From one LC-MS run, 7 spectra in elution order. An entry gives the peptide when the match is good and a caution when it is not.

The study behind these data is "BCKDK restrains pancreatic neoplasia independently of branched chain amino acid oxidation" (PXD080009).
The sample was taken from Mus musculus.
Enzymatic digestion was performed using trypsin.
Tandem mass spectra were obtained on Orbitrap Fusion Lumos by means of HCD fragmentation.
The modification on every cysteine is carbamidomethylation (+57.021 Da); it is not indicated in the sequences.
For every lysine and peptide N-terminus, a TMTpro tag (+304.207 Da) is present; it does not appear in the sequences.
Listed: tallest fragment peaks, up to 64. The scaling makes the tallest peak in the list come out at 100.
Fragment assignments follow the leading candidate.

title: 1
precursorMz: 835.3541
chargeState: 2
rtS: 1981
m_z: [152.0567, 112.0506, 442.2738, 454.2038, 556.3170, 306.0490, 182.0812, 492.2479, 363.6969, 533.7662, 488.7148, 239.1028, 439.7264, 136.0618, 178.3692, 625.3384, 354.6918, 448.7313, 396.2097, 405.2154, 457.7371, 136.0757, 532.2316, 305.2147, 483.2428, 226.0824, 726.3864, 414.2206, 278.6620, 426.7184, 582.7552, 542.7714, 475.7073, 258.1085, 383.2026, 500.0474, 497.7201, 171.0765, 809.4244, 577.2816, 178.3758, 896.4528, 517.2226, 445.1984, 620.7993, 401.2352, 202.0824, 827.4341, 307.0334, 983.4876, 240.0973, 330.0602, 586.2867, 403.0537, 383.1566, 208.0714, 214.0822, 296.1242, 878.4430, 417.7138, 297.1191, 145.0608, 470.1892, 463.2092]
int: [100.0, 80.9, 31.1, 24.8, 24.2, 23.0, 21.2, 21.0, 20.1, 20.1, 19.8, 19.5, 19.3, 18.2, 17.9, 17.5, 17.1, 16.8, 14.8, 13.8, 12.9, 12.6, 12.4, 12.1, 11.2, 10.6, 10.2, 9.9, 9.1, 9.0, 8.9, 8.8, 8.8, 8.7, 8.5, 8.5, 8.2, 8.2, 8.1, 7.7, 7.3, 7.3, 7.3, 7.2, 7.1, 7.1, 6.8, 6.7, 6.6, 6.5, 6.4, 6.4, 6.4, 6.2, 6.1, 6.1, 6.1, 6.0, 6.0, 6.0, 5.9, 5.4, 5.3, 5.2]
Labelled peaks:
182.0812 y1
239.1028 y2
296.1242 y3
383.1566 y4
470.1892 y5
442.2738 b1
556.3170 b2
625.3384 b3-H3PO4
726.3864 b4-H3PO4
827.4341 b5-H3PO4
457.7371 b6-H3PO4++
497.7201 b6-H2O++
202.0824 int. SGG
136.0757 immonium Y
305.2147 tag ion
Best match: HNS[Phospho]TTSSTSSGGY
Confidence: 85%
Alternative assignments: HNST[Phospho]TSSTSSGGY (confidence 10%)
The fragments leave the site open.
Precursor mass error: -1.0 ppm
Order taken from the database: S3-T8

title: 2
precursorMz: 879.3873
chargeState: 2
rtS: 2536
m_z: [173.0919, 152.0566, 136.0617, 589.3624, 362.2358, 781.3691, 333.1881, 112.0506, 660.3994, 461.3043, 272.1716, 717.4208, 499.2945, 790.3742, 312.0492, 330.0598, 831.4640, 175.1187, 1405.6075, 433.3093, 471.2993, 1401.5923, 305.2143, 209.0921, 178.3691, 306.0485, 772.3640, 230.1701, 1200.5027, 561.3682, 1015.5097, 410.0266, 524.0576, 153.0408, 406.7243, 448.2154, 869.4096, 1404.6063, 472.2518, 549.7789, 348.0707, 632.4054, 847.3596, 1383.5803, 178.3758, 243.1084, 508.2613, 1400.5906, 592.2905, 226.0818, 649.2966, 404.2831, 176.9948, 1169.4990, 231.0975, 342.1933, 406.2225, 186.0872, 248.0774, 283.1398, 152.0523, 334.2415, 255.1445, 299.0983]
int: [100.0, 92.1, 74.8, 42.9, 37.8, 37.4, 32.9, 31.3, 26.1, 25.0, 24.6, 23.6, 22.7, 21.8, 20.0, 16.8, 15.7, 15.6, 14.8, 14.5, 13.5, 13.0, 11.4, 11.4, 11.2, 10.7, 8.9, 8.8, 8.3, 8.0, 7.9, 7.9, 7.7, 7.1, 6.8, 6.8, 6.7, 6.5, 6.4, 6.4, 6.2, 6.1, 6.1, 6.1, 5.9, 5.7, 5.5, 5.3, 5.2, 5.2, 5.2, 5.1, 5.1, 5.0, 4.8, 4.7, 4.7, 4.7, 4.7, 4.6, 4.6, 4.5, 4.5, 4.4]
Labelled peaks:
173.0919 y2
362.2358 b1
461.3043 b2
589.3624 b3
660.3994 b4
717.4208 b5
831.4640 b6
1400.5906 b11
283.1398 y3-H2O
1015.5097 b8-H3PO4
1383.5803 b11-NH3
334.2415 a1
433.3093 a2
561.3682 a3
632.4054 a4
243.1084 int. AGN
305.2143 tag ion
Best match: GVQAGNS[Phospho]DTEGGQPG
Confidence: 90%
Alternative assignments: GVQAGNSDT[Phospho]EGGQPG (confidence 10%)
The fragments leave the site open.
Precursor mass error: +0.6 ppm
Order taken from the database: S7-G11, G12-Q13, P14-G15

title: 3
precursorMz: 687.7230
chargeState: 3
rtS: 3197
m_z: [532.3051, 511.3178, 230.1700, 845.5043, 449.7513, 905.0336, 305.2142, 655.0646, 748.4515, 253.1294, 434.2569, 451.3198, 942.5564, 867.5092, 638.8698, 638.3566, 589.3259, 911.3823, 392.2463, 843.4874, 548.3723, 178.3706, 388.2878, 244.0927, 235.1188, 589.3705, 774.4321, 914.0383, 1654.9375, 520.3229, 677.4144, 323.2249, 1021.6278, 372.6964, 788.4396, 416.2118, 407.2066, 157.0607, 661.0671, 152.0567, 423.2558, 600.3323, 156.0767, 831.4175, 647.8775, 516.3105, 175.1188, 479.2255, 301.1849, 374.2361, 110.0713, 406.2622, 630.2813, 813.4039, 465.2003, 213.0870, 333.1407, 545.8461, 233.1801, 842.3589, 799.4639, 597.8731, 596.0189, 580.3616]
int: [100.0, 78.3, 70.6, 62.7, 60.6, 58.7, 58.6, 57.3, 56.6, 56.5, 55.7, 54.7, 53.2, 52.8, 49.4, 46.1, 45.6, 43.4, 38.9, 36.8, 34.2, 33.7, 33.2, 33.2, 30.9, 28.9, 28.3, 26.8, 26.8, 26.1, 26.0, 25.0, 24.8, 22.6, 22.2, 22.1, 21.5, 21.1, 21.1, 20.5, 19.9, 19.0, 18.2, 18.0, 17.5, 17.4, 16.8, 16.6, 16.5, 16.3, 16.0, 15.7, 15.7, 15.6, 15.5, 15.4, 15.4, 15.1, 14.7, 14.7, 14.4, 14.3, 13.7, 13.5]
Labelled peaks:
451.3198 y1
580.3616 y2
748.4515 y4
845.5043 y5
423.2558 y5++
942.5564 y6
392.2463 b1
1021.6278 b4-H3PO4
511.3178 b4-H3PO4++
655.0646 parent-H3PO4+++
305.2142 tag ion
Best match: SQKS[Phospho]PPPAEK
Confidence: 90%
Precursor mass error: -0.8 ppm
Order taken from the database: Q2-S4, P7-A8

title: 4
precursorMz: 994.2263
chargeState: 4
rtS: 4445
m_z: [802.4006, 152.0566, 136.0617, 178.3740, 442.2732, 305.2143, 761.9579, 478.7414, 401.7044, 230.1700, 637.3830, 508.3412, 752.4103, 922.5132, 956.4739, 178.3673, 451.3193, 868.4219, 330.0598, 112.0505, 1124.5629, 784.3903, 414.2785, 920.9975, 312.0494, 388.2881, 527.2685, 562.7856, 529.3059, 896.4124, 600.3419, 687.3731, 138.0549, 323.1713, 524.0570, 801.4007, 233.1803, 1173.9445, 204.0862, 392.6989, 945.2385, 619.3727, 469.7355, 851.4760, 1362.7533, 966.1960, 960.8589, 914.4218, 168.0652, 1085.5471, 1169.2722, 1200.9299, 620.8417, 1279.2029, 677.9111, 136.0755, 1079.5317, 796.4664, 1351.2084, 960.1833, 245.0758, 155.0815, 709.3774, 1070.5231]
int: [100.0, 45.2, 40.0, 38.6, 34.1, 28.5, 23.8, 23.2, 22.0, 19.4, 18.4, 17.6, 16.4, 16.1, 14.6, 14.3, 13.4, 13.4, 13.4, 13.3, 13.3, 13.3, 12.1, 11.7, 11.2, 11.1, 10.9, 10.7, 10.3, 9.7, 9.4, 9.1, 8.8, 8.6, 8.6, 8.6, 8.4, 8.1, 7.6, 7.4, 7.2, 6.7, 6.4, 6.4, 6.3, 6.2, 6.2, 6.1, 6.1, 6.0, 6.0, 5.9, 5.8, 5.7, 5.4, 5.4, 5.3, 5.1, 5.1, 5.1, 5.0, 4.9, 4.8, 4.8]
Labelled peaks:
451.3193 y1
508.3412 y2
637.3830 y3
752.4103 y4
851.4760 y5
922.5132 y6
677.9111 y7++
761.9579 y9++
442.2732 b1
529.3059 b2
600.3419 b3
687.3731 b4
802.4006 b5
401.7044 b5++
956.4739 b7
478.7414 b7++
527.2685 b8++
1124.5629 b9
562.7856 b9++
619.3727 y3-H2O
796.4664 y10-H3PO4++
784.3903 b5-H2O
392.6989 b5-H2O++
469.7355 b7-H2O++
414.2785 a1
155.0815 int. PG
245.0758 int. DE
323.1713 int. PGPA
305.2143 tag ion
Best match: HSASDPGPAPVVNSS[Phospho]SRSS[Phospho]S[Phospho]PAKAVDEGK
Confidence: 15%
Alternative assignments: HSASDPGPAPVVNSSS[Phospho]RSS[Phospho]S[Phospho]PAKAVDEGK (confidence 10%); HSASDPGPAPVVNSSSRS[Phospho]S[Phospho]S[Phospho]PAKAVDEGK (confidence 10%); HSASDPGPAPVVNS[Phospho]SSRSS[Phospho]S[Phospho]PAKAVDEGK (confidence 10%)
The fragments leave the site open.

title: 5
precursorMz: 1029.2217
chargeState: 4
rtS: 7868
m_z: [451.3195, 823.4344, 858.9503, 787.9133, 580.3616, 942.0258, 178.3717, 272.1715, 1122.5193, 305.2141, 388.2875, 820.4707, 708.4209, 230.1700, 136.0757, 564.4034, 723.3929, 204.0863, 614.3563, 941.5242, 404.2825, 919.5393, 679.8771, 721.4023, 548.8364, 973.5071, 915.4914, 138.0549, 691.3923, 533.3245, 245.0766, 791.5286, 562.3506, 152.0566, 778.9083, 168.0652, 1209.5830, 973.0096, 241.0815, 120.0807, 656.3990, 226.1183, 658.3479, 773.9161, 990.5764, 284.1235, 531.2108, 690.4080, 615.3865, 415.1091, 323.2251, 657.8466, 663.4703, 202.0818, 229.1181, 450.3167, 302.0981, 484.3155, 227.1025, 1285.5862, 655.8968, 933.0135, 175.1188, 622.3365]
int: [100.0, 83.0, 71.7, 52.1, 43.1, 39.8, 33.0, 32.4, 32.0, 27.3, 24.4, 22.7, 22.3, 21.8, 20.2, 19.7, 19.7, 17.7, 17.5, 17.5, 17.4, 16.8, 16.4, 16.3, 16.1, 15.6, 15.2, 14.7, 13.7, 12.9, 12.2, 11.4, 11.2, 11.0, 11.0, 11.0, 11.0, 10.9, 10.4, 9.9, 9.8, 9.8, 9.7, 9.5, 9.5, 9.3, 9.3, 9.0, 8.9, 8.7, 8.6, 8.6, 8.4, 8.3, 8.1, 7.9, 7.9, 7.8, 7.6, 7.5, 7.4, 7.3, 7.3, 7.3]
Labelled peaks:
451.3195 y1
580.3616 y2
708.4209 y3
484.3155 b3++
548.8364 b4++
614.3563 b5++
679.8771 b6++
723.3929 b7++
787.9133 b8++
858.9503 b10++
915.4914 b11++
973.0096 b12++
562.3506 y2-H2O
690.4080 y3-H2O
691.3923 y3-NH3
1122.5193 y7-H3PO4
1285.5862 y8-H3PO4
778.9083 b8-H2O++
202.0818 int. NS
229.1181 int. VE
245.0766 int. ED
302.0981 int. GED
136.0757 immonium Y
305.2141 tag ion
973.5071 b12++ isotope
Best match: MKVEMMSEAALN[Deamidated]GNGEDLNSYDS[Phospho]DDQEK
Confidence: 70%
Alternative assignments: MKVEMMSEAALNGN[Deamidated]GEDLNSYDS[Phospho]DDQEK (confidence 20%)

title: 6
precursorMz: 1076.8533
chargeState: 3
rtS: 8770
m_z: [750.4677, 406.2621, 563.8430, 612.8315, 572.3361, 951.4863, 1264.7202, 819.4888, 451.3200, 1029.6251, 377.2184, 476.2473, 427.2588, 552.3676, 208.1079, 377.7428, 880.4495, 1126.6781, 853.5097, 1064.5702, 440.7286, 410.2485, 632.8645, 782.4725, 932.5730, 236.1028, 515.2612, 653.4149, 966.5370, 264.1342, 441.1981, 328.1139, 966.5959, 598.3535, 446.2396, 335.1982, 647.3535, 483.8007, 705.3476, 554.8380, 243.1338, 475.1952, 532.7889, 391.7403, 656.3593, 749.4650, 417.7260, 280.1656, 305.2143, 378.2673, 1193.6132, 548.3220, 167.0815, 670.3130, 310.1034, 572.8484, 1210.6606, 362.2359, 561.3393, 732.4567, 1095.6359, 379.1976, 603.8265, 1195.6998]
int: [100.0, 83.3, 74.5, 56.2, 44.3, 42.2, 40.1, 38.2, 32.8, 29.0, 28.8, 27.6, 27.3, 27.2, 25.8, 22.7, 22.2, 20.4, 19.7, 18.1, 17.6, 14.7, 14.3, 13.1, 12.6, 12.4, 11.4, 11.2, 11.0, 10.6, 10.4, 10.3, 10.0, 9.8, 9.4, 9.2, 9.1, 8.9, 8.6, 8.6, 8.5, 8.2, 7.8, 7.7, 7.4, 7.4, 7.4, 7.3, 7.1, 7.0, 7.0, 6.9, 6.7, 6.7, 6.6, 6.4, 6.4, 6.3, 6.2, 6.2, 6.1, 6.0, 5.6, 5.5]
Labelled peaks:
451.3200 y1
552.3676 y2
653.4149 y3
750.4677 y4
612.8315 y8++
406.2621 b1
670.3130 b3
880.4495 b5
951.4863 b6
1064.5702 b7
1193.6132 b8
732.4567 y4-H2O
819.4888 y5-H3PO4
410.2485 y5-H3PO4++
932.5730 y6-H3PO4
1029.6251 y7-H3PO4
1126.6781 y8-H3PO4
563.8430 y8-H3PO4++
603.8265 y8-H2O++
572.3361 b3-H3PO4
782.4725 b5-H3PO4
853.5097 b6-H3PO4
966.5959 b7-H3PO4
1095.6359 b8-H3PO4
1210.6606 b9-H3PO4
378.2673 a1
243.1338 int. LE
475.1952 int. PS[Phospho]PL
305.2143 tag ion
Best match: TPS[Phospho]PLALEDTVELSS[Phospho]PPLS[Phospho]PTTK
Confidence: 95%
Precursor mass error: -5.4 ppm
Order taken from the database: P2-S3, P4-L5, D9-S15, P16-S19

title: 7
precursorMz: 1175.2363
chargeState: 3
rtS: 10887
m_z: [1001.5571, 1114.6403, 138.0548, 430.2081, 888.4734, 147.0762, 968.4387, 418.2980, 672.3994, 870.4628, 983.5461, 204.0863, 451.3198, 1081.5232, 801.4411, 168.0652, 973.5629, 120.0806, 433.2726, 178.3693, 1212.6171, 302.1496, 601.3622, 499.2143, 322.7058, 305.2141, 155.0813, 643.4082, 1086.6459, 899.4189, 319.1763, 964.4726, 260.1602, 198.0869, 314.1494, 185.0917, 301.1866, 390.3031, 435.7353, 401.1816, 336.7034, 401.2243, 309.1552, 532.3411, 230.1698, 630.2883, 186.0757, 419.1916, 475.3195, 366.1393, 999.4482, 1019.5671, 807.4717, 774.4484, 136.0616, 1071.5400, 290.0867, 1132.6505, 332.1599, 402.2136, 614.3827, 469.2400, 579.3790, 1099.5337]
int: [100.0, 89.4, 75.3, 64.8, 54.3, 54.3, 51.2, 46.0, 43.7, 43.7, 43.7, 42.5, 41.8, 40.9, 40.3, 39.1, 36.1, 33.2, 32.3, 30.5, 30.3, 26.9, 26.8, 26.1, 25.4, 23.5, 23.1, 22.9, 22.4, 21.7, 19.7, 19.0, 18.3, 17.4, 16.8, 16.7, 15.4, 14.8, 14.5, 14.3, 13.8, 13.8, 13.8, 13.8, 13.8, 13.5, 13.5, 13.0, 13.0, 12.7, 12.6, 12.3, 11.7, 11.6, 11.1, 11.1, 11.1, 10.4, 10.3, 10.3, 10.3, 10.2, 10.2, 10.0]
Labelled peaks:
147.0762 y1
260.1602 y2
964.4726 y10
418.2980 b1
475.3195 b2
532.3411 b3
899.4189 b6
1099.5337 b8
1212.6171 b9
601.3622 b4-H3PO4
672.3994 b5-H3PO4
801.4411 b6-H3PO4
888.4734 b7-H3PO4
968.4387 b7-H2O
1001.5571 b8-H3PO4
1081.5232 b8-H2O
1114.6403 b9-H3PO4
390.3031 a1
1071.5400 a8
155.0813 int. PG
185.0917 int. PS
302.1496 int. PGF
314.1494 int. PSF-H2O
332.1599 int. PSF
419.1916 int. PSFS
430.2081 int. PGFQ
499.2143 int. PTQGD
120.0806 immonium F
305.2141 tag ion
Best match: LGGS[Phospho]AESLIPGFQPTQGDAFTTPSFSAGTGLQ
Confidence: 90%
Precursor mass error: -0.3 ppm
Order taken from the database: S4-E6, S7-L8, P10-T22, P23-G30